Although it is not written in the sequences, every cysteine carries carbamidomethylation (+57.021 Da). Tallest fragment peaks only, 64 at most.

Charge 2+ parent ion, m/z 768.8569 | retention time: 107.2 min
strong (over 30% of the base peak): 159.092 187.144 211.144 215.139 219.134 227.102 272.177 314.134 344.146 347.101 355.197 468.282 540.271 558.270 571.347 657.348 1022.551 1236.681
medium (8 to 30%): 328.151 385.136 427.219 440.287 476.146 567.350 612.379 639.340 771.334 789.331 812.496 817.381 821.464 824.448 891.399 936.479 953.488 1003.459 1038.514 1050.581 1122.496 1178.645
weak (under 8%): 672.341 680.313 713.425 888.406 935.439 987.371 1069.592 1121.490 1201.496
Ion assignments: a2 (187.144); b2 (215.139); y2 (219.134); int. VDE (344.146); int. CAD (347.101); int. CADE (476.146); b5-H2O (540.271); b5 (558.270); b6-H2O (639.340); b6 (657.348); b7 (817.381); b8 (888.406); b9 (1003.459); b11-H2O (1201.496)
Peptide matches:
* TLVDEVCADESVLS: secure, 99%
Theoretical neutral mass: 1535.7025 Da
Precursor mass error: -2.1 ppm
Matched intensity: 44%
Bond coverage: 7 of 13
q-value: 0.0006
Precursor neutral mass: 1535.699 Da
Peptide ends: one end was not made by the enzyme
Stretches of unproven order: T1-L2, V3-E5, E10-V12, L13-S14

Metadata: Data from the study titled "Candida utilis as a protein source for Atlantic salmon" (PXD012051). The sample is from Salmo salar. The digesting enzyme was trypsin. These spectra were measured on Q Exactive.